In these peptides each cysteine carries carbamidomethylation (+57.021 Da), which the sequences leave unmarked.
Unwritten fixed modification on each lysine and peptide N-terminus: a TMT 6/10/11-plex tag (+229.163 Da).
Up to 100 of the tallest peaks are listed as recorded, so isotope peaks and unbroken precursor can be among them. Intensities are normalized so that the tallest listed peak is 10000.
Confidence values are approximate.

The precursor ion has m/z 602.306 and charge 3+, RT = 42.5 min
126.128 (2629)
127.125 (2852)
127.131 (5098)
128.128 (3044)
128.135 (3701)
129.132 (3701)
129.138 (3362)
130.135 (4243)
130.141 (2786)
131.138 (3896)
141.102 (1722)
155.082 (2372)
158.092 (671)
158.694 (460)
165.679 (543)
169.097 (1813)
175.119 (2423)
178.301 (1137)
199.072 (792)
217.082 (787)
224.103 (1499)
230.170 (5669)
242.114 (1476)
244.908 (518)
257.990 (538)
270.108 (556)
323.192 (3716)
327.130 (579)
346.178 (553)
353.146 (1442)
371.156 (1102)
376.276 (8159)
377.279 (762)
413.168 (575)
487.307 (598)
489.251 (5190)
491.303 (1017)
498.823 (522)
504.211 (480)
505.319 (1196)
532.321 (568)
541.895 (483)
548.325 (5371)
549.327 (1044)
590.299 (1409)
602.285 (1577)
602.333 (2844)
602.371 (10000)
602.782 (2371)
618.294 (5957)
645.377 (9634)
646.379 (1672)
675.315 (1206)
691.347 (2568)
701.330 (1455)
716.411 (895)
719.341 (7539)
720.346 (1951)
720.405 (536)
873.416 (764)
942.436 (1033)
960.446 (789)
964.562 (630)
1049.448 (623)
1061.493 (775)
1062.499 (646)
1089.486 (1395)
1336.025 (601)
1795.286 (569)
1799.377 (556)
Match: SGDETPGSEAPGDK (prob. 99%)
Calculated monoisotopic mass: 1803.8892 Da
Share of listed intensity explained: 77%
Neutral mass: 1803.896 Da
Labelled peaks:
- reporter, 126.128
- reporter, 127.125
- reporter, 127.131
- reporter, 128.128
- reporter, 128.135
- reporter, 129.132
- reporter, 129.138
- reporter, 130.135
- reporter, 130.141
- reporter, 131.138
- int AP-CO, 141.102
- int PG, 155.082
- int AP, 169.097
- int SE-H2O, 199.072
- int SE, 217.082
- int PGS-H2O, 224.103
- tag ion, 230.170
- int PGS, 242.114
- int PGD, 270.108
- y4 2+, 323.192
- int PGSE, 371.156
- y1, 376.276
- y1 isotope, 377.279
- b3, 489.251
- y2, 491.303
- y3, 548.325
- y3 isotope, 549.327
- a4, 590.299
- b4, 618.294
- y4, 645.377
- y4 isotope, 646.379
- a5, 691.347
- b5-H2O, 701.330
- y5, 716.411
- b5, 719.341
- b5 isotope, 720.346
- b7, 873.416
- b8-H2O, 942.436
- b8, 960.446
- a9, 1061.493
- a9 isotope, 1062.499
- b9, 1089.486

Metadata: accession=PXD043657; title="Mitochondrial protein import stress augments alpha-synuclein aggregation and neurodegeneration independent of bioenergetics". Sample species: Mus musculus. The sample was digested using trypsin. MS/MS acquired on Orbitrap Fusion Lumos.